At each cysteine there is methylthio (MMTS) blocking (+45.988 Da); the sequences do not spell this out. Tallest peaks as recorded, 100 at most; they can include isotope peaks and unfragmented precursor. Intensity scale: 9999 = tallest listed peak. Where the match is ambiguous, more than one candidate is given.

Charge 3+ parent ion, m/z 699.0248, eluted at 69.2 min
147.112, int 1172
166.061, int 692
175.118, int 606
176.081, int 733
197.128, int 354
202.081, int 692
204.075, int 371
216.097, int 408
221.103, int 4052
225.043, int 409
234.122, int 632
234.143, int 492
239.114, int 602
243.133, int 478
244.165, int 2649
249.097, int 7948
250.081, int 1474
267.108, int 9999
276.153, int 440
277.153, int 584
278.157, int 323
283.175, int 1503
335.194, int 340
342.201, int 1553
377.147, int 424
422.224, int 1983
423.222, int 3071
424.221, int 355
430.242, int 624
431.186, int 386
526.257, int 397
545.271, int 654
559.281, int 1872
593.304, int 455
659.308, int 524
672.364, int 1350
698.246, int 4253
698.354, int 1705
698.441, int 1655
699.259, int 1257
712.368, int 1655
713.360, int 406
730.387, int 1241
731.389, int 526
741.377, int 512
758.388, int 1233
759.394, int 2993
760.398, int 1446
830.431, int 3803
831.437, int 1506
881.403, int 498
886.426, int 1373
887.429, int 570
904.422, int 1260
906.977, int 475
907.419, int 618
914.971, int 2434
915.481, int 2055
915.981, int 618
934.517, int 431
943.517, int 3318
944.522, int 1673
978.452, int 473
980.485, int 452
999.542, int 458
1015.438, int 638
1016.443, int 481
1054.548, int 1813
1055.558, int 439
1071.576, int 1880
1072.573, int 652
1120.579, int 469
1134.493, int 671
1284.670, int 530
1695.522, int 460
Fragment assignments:
267.108 → b2
249.097 → b2-H2O
830.431 → y8
943.517 → y9
759.394 → y7
914.971 → y17^2
915.481 → y17^2 13C
422.224 → y4
1071.576 → y10
559.281 → y5
1054.548 → y10-NH3
944.522 → y9 13C
831.437 → y8 13C
283.175 → int. PGK
760.398 → y7 13C
672.364 → y6
147.112 → y1
545.271 → int. PGKFD
1072.573 → y10 13C
430.242 → int. PGKF
915.981 → y17^2 13C2
239.114 → a2
1284.670 → y12
659.308 → int. PGKFDN
741.377 → y7-H2O
234.143 → y2
1055.558 → y10-NH3 13C
377.147 → int. FDN
335.194 → y3
Sequences that fit:
1. EHPGKFDNVQLASLHSTSK (99%)
Modifications: none
Monoisotopic mass: 2094.0494 Da
Share of listed intensity explained: 55%
Species: Saccharomyces cerevisiae
Observed mass: 2094.053 Da
Order taken from the database: E1-H2, P3-D7, N8-V9

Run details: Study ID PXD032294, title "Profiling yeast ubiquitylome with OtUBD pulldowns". The sample was sourced from Saccharomyces cerevisiae. Sample conditions: material: whole cell lysate, affinity pulldown eluate; medium: YPD; time: mid-exponential phase. Digestion: trypsin. Tandem mass spectra were obtained on Q Exactive.